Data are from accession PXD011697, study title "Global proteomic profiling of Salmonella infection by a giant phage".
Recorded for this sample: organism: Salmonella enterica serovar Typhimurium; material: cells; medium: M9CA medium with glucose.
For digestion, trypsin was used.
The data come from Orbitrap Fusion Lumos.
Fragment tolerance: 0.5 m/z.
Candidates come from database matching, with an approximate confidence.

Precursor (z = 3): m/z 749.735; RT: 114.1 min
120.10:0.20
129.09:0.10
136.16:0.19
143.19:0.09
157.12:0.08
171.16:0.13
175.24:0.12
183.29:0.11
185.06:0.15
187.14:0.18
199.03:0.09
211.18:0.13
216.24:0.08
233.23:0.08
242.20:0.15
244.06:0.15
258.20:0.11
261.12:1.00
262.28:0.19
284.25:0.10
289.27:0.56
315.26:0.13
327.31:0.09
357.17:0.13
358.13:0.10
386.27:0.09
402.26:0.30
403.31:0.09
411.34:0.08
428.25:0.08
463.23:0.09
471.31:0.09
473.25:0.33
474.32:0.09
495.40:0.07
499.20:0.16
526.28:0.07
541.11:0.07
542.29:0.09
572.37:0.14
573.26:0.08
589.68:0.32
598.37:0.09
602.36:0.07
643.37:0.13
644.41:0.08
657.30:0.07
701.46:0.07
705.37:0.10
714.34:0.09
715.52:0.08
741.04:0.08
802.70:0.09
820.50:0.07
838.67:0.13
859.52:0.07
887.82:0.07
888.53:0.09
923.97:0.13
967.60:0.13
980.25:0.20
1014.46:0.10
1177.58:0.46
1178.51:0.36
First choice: (+26)-YVLAVAADQLPLFDELC(cam)KR (85%)
Modifications: an acetaldehyde adduct on the N-terminus and carbamidomethylation on C17
Theoretical neutral mass: 2246.1769 Da
Matched intensity: 57%
Backbone bonds with an ion: 11 of 18
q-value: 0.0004
Observed mass: 2246.183 Da
Fragment matches:
120.10:0.20 "imm. F"
129.09:0.10 "unassigned"
136.16:0.19 "imm. Y"
143.19:0.09 "unassigned"
157.12:0.08 "y1-H2O"
171.16:0.13 "unassigned"
175.24:0.12 "y1"
183.29:0.11 "unassigned"
185.06:0.15 "unassigned"
187.14:0.18 "unassigned"
199.03:0.09 "unassigned"
211.18:0.13 "unassigned"
216.24:0.08 "unassigned"
233.23:0.08 "unassigned"
242.20:0.15 "unassigned"
244.06:0.15 "unassigned"
258.20:0.11 "unassigned"
261.12:1.00 "a2"
262.28:0.19 "unassigned"
284.25:0.10 "unassigned"
289.27:0.56 "b2"
315.26:0.13 "unassigned"
327.31:0.09 "unassigned"
357.17:0.13 "unassigned"
358.13:0.10 "unassigned"
386.27:0.09 "unassigned"
402.26:0.30 "b3"
403.31:0.09 "b3 isotope"
411.34:0.08 "unassigned"
428.25:0.08 "unassigned"
463.23:0.09 "y3"
471.31:0.09 "unassigned"
473.25:0.33 "b4"
474.32:0.09 "b4 isotope"
495.40:0.07 "unassigned"
499.20:0.16 "unassigned"
526.28:0.07 "unassigned"
541.11:0.07 "unassigned"
542.29:0.09 "unassigned"
572.37:0.14 "b5"
573.26:0.08 "unassigned"
589.68:0.32 "y9++"
598.37:0.09 "unassigned"
602.36:0.07 "unassigned"
643.37:0.13 "b6"
644.41:0.08 "unassigned"
657.30:0.07 "unassigned"
701.46:0.07 "unassigned"
705.37:0.10 "y5"
714.34:0.09 "b13++ or b7"
715.52:0.08 "unassigned"
741.04:0.08 "unassigned"
802.70:0.09 "unassigned"
820.50:0.07 "y6"
838.67:0.13 "y14++"
859.52:0.07 "unassigned"
887.82:0.07 "y15++"
888.53:0.09 "unassigned"
923.97:0.13 "y16++"
967.60:0.13 "y7"
980.25:0.20 "y17++"
1014.46:0.10 "unassigned"
1177.58:0.46 "y9"
1178.51:0.36 "y9 isotope"